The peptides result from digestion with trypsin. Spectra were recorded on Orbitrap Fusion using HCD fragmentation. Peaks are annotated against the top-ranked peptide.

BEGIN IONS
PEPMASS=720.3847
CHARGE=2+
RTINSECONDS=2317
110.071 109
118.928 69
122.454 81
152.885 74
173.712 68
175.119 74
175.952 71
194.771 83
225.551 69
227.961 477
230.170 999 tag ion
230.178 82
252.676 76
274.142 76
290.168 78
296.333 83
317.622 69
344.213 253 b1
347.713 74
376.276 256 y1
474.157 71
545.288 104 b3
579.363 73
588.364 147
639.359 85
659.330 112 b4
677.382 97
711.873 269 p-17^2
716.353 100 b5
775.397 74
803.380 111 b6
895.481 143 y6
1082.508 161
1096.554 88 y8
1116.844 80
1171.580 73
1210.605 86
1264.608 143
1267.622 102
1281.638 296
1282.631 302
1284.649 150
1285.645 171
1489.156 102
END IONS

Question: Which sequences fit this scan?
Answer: [TMT6plex]-NSNNGSFNK[TMT6plex]
How sure: 0.99
Could also be: nothing close